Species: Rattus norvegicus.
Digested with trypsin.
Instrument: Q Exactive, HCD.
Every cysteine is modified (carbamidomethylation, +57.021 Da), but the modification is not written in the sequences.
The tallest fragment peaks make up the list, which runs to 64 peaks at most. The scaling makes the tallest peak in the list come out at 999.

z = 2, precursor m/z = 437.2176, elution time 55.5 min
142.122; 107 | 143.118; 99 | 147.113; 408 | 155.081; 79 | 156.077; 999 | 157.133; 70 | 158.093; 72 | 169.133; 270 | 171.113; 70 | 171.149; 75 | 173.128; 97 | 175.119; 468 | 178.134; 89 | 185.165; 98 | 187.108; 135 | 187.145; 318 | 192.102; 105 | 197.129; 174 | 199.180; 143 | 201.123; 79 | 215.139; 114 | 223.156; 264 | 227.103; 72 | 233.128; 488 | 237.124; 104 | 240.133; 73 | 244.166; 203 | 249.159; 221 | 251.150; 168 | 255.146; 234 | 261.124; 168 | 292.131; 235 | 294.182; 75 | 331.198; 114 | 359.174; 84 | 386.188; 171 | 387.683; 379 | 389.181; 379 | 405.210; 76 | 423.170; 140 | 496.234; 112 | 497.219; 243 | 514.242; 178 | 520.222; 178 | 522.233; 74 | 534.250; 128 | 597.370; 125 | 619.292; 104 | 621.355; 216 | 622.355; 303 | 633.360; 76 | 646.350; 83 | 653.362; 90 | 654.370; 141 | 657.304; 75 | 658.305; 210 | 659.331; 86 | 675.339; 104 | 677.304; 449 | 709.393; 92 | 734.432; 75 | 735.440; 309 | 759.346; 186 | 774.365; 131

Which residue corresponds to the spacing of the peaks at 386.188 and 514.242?
The gap equals 128.054 and corresponds to glutamine (Q), which has a residue mass of 128.059.

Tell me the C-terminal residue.
Histidine, symbol H.

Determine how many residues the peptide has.
It contains 7 residues.

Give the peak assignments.
y1 (156.077), y5 (677.304), y6^2+ (387.683), int(PYQ) (389.181), a2 (169.133), y4-NH3 (497.219), y2 (255.146), y4 (514.242), int(PYQM) (520.222), b2 (197.129), y3 (386.188), int(YQM) (423.170), y6 (774.365), y4-H2O (496.234), b5 (619.292), int(QMV) (359.174)

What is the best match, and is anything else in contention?
VPYQMVH - 0.99

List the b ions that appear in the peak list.
b2 and b5.